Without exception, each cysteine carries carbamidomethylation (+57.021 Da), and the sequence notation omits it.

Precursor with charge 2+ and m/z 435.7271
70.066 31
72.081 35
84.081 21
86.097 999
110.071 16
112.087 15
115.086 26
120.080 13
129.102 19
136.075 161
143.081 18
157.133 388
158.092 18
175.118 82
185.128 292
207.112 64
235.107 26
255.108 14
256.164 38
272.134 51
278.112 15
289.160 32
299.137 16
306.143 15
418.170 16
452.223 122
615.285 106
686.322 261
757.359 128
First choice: LAAYYNR
Chance of being right: 99%
Elemental formula: C40H59N11O11; Theoretical neutral mass: 869.4396 Da; Precursor mass error: +0.1 ppm; Bond coverage: 6 of 6; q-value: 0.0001; Measured neutral mass: 869.440 Da; Order not shown by the fragments: none
Marked peaks: immonium L/I (86.097); a2 (157.133); b2 (185.128); y5 (686.322); immonium Y (136.075); y6 (757.359); y3 (452.223); y4 (615.285); y1 (175.118); int AY-28 (207.112); y2-17 (272.134); b3 (256.164); y2 (289.160); int AY (235.107); int AA-28 (115.086); int AA (143.081); y1-17 (158.092); int AAY (306.143); int YN (278.112); immonium R-17 (112.087)

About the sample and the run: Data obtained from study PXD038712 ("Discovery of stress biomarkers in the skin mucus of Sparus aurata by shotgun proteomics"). Sampled organism(s): Sparus aurata. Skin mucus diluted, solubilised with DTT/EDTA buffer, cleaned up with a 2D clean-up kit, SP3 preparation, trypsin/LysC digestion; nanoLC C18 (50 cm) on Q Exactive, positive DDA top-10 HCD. Conditions of this sample: material: skin mucus; treatment: hypoxia. Protein digestion was performed with trypsin. Analysis was carried out on Q Exactive.